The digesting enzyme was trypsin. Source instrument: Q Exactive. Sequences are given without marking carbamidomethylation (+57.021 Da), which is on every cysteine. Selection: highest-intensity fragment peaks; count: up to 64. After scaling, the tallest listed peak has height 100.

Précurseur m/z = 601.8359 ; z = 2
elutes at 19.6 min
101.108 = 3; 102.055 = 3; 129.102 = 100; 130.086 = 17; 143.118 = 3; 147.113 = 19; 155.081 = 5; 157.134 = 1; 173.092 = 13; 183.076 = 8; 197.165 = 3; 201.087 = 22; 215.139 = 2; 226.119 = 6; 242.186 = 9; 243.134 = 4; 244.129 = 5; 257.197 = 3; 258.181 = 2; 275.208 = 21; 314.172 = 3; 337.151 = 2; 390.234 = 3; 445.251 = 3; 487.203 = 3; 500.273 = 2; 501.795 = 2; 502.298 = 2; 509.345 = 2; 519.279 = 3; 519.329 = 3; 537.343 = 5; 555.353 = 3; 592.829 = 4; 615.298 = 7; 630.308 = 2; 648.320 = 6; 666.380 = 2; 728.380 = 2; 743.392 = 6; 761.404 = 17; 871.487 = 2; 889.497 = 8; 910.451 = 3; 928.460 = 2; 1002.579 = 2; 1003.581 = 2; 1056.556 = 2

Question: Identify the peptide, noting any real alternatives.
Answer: EALKLEEDKK
Confidence: 0.99
Competing matches: none

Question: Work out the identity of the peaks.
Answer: 147.11 [y1 +K]; 275.21 [y2 +K]; 390.23 [y3 +D]; 519.28 [y4 +E]; 648.32 [y5 +E]; 761.40 [y6 +L]; 889.50 [y7 +K]; 445.25 [y7^2+]; 1002.58 [y8 +L]; 501.80 [y8^2+]; 201.09 [b2 +EA]; 314.17 [b3 +L]; 555.35 [b5 +KL]; 928.46 [b8 +EED]; 1056.56 [b9 +K]; 129.10 [y1-18]; 130.09 [y1-17]; 257.20 [y2-18]; 258.18 [y2-17]; 630.31 [y5-18]; 743.39 [y6-18]; 871.49 [y7-18]; 183.08 [b2-18]; 537.34 [b5-18]; 666.38 [b6-18]; 910.45 [b8-18]; 102.06 [a1]; 173.09 [a2]; 592.83 [precursor-18^2+]; 215.14 [int. LE-28]; 242.19 [int. LK]; 243.13 [int. LE]; 244.13 [int. DK]; 487.20 [int. LEED]; 500.27 [int. KLEE]; 101.11 [immonium K]; 1003.58 [y8 isotope]